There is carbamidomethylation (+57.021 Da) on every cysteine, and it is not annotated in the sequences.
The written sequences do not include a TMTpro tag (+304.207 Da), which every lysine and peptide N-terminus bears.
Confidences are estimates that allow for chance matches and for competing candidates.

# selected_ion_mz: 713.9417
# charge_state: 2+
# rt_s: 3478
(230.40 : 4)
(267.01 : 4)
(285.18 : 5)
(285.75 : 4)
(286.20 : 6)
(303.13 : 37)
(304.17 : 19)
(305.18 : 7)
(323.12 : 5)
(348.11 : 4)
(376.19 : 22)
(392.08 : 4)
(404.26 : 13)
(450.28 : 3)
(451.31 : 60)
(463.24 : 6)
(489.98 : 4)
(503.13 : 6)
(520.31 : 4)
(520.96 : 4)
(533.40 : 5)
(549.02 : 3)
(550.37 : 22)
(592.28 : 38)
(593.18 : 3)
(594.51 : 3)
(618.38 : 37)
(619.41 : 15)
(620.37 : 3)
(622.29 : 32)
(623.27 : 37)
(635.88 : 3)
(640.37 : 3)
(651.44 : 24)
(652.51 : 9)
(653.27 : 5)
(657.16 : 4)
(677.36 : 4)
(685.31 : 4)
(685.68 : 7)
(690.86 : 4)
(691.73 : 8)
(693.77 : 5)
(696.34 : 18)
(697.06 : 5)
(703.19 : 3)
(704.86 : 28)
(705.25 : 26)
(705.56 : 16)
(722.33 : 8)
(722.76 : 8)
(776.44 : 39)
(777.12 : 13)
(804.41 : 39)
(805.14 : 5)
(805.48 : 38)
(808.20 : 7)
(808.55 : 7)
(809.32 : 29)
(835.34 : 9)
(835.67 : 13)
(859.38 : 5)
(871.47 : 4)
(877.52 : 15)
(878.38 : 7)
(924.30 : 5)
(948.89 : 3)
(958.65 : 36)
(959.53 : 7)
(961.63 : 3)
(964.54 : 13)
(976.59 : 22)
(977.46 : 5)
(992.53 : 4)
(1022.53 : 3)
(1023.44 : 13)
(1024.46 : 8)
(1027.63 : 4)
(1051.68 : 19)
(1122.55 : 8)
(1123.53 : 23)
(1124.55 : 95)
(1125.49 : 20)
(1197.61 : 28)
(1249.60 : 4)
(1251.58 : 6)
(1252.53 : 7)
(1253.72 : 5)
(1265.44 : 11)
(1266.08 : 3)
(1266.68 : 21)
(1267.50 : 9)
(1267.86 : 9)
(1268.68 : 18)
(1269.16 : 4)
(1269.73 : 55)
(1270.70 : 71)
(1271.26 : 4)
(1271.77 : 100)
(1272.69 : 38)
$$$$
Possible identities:
1. ASELATVK 99%
Modified residues: only the fixed ones
Precursor mass error: +0.0 ppm
Cleavages seen: 7 of 7
Measured neutral mass: 1425.869 Da
Order taken from the database: none
Ion assignments: y(1) +K at 451.31, y(2) +V at 550.37, y(3) +T at 651.44, y(4) +A at 722.33, y(5) +L at 835.67, y(6) +E at 964.54, y(7) +S at 1051.68, b(1) +A at 376.19, b(2) +S at 463.24, b(3) +E at 592.28, b(5) +LA at 776.44, b(6) +T at 877.52, b(7) +V at 976.59, y(2)-NH3 at 533.40, b(6)-H2O at 859.38, a(4) at 677.36, p-H2O^2+ at 704.86, b(3) isotope at 593.18, y(3) isotope at 652.51, b(6) isotope at 878.38, b(7) isotope at 977.46

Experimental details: In terms of species, the sample is from Streptomyces formicae. Experimental condition: material: whole-cell biomass; medium: SFM agar; time: 5 days growth. Proteolysis: trypsin. Which instrument and fragmentation? Orbitrap Eclipse and CID. Fragments were measured at unit resolution, so match them within 0.5 m/z.